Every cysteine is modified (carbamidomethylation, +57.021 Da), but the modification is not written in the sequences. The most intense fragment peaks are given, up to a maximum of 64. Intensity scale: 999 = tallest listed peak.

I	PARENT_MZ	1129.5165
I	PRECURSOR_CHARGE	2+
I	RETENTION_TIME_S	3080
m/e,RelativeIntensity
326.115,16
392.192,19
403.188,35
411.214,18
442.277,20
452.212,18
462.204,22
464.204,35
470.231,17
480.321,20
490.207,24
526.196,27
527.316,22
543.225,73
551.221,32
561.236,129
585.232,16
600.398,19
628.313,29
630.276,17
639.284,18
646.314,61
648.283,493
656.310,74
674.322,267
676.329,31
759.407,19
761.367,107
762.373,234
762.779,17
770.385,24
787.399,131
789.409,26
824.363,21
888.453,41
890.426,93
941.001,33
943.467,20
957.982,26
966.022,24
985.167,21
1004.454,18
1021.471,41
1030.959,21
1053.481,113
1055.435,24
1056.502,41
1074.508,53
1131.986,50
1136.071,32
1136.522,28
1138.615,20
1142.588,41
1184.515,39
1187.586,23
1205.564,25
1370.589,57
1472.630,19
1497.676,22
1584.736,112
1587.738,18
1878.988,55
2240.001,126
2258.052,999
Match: SLCEAILTDAMYELPSSDDK (0.99)
Modified residues: only the fixed ones | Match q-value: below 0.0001 | Neutral mass: 2257.018 Da
Annotated peaks:
- 462.204: a(4)
- 464.204: y(4)
- 490.207: b(4)
- 543.225: b(5)-H2O
- 551.221: y(5)
- 561.236: b(5)
- 630.276: y(6)-H2O
- 648.283: y(6)
- 656.310: b(6)-H2O
- 674.322: b(6)
- 759.407: a(7)
- 761.367: y(7)
- 787.399: b(7)
- 888.453: b(8)
- 890.426: y(8)
- 1053.481: y(9)
- 1056.502: b(10)-H2O
- 1074.508: b(10)
- 1184.515: y(10)
- 1205.564: b(11)
- 1370.589: y(12)
- 1497.676: b(13)
- 1584.736: y(14)

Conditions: Sample from Flavobacterium johnsoniae. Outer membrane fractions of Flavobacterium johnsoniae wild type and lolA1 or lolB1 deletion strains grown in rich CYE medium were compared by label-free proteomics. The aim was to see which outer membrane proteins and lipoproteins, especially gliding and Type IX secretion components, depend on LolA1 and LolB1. Membranes pelleted by ultracentrifugation, inner membrane solubilized with N-lauroylsarcosine; FASP trypsin digestion; nanoElute2 60 min gradient, C18 25 cm column; timsTOF Pro PASEF; PEAKS label-free quantification. The digesting enzyme was trypsin. Analysis was carried out on timsTOF Pro.